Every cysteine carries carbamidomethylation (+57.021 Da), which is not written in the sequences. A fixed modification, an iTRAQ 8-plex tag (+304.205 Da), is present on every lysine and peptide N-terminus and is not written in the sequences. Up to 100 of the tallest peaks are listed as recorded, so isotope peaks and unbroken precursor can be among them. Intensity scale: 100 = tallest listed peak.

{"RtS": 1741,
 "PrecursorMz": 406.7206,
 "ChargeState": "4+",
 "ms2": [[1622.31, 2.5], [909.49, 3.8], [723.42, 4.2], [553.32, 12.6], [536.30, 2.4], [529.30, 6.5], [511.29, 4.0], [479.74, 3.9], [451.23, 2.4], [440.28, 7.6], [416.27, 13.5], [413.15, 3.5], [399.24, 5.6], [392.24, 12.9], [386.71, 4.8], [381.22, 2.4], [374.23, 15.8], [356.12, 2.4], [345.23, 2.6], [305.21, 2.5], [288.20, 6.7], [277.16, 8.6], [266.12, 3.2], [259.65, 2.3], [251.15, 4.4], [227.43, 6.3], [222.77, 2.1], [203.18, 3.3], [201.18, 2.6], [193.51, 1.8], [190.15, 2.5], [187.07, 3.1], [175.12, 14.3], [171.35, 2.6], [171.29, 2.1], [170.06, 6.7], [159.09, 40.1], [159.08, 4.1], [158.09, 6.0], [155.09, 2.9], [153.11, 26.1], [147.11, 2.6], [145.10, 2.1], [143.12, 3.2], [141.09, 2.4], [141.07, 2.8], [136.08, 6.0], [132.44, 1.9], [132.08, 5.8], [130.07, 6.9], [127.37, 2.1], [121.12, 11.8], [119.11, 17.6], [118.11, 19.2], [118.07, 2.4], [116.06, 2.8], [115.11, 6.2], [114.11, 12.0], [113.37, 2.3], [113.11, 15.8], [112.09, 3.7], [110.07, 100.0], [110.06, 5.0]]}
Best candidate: SHWGEGLHQLR
Match probability: 99%
Mods: only the fixed ones
Chemical formula: C65[13C]7H110N23[15N]O19
Theoretical neutral mass: 1622.8584 Da
Intensity explained: 69%
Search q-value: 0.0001
Neutral mass: 1622.853 Da
Order not shown by the fragments: none
Assigned peaks: immonium H 110.07, immonium W 159.09, reporter ion 118.11, reporter ion 119.11, reporter ion 113.11, y1 175.12, y3 416.27, b1 392.24, y4 553.32, reporter ion 114.11, reporter ion 121.12, y4++ 277.16, y2 288.20, b2 529.30, reporter ion 115.11, y1-NH3 158.09, y3-NH3 399.24, b4++ 386.71, y6 723.42, internal GE-CO 159.08, b2-H2O 511.29, b6++ 479.74, y8 909.49, immonium R-NH3 112.09, internal HQ 266.12, internal GE 187.07, b5++ 451.23, y4-NH3 536.30

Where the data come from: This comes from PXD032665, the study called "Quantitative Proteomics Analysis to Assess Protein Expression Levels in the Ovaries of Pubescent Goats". Source organism: Capra hircus. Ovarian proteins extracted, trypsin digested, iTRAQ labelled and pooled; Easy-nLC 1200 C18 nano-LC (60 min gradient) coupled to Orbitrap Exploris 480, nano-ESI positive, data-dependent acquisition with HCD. Recorded for this sample: strain: Anhui white goat; material: ovary; itraq mix: prepubertal and pubertal ovaries. Protein digestion was performed with trypsin.